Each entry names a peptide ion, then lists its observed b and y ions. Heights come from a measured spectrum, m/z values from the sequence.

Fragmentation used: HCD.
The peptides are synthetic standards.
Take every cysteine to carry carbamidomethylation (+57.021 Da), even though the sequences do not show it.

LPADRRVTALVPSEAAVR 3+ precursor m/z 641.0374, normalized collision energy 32
175.119=400 "y1", 365.198=400 "y7^2", 416.262=200 "y4", 547.327=200 "b10^2"
596.862=400 "b11^2", 729.389=999 "y7", 753.425=400 "b14^2", 824.462=200 "b16^2"

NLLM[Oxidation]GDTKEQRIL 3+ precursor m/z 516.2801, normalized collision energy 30
132.102=120 "y1", 228.134=270 "b2", 245.186=30 "y2", 341.218=110 "b3"
393.745=30 "y6^2", 401.287=40 "y3", 444.269=220 "y7^2", 445.226=20 "b8^2"
488.254=10 "b4", 501.783=30 "y8^2", 529.346=120 "y4", 530.293=250 "y9^2"
603.811=609 "y10^2", 658.388=170 "y5", 660.353=999 "y11^2", 708.369=20 "b12^2"
716.895=50 "y12^2", 786.483=30 "y6", 887.531=80 "y7", 1059.579=80 "y9"

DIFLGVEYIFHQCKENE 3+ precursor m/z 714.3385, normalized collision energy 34
148.060=120 "y1", 229.118=999 "b2", 262.103=120 "y2", 376.187=659 "b3"
391.146=30 "y3", 472.698=50 "y7^2", 489.271=40 "b4", 519.241=80 "y4"
546.232=50 "y8^2", 546.292=40 "b5", 602.774=40 "y9^2", 645.361=10 "b6"
679.272=100 "y5", 684.306=160 "y10^2", 748.827=190 "y11^2", 798.362=110 "y12^2"
807.330=100 "y6", 826.872=779 "y13^2", 883.414=250 "y14^2", 944.389=220 "y7"
956.949=180 "y15^2", 1091.458=180 "y8", 1204.542=70 "y9", 1367.605=30 "y10"

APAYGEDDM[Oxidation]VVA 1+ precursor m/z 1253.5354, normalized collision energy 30
169.097=509 "b2", 240.134=480 "b3", 403.198=430 "b4", 589.262=779 "b6"
704.289=400 "b7", 819.316=949 "b8", 966.351=999 "b9", 1065.419=859 "b10"
1164.488=490 "b11"